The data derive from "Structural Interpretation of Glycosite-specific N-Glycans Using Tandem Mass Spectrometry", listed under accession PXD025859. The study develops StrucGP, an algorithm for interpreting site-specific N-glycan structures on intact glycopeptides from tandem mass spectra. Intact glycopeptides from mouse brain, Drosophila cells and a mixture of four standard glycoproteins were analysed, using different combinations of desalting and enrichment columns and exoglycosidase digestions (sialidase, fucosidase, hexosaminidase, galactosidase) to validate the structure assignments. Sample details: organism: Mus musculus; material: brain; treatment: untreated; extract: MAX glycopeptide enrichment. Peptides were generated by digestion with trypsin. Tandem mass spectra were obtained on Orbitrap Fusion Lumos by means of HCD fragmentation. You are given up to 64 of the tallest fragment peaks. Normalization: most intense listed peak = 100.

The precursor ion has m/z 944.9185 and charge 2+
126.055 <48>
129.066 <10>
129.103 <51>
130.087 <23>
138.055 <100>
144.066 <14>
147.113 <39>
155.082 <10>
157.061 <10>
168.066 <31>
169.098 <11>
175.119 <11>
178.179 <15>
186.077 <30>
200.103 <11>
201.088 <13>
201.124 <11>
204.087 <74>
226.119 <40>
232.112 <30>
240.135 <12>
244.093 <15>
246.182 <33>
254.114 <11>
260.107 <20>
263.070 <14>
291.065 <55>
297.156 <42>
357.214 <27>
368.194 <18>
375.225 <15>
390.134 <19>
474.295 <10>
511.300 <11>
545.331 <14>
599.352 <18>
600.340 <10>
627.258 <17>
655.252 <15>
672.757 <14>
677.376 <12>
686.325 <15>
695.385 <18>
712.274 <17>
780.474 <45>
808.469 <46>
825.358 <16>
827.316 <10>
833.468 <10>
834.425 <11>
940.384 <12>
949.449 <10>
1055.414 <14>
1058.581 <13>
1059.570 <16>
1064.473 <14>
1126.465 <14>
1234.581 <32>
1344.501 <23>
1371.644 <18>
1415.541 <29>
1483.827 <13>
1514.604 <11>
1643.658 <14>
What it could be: no reliable match
Observed mass: 1887.822 Da